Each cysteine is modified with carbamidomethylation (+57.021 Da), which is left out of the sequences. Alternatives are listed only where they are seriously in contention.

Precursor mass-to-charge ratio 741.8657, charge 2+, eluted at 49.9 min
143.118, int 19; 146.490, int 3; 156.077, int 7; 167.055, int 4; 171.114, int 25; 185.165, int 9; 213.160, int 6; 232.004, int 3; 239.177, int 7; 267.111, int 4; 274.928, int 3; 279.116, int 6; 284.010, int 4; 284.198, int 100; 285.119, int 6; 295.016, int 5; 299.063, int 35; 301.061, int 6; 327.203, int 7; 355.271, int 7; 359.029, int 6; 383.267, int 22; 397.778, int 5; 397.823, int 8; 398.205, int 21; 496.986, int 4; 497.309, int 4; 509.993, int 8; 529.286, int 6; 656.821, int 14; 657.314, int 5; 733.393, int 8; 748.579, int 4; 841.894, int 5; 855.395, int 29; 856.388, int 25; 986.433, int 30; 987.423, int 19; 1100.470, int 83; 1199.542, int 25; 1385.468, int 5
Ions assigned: a2 at 143.118 | y1 at 156.077 | b2 at 171.114 | int LV-28 at 185.165 | int LV at 213.160 | y2-18 at 267.111 | b3 at 284.198 | y2 at 285.119 | int LVN at 327.203 | a4 at 355.271 | b4 at 383.267 | y3 at 398.205 | b5 at 497.309 | y11(2+) at 656.821 | y7 at 855.395 | y8 at 986.433 | y9 at 1100.470 | y10 at 1199.542
Suggested sequence: GILVNMDDNIIEH
Confidence: 99%
Explained intensity: 69%
Species: Homo sapiens
Residues whose order the peaks leave open: G1-I2, D7-I10

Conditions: The sample analysed here came from Homo sapiens. Ions fragmented via HCD.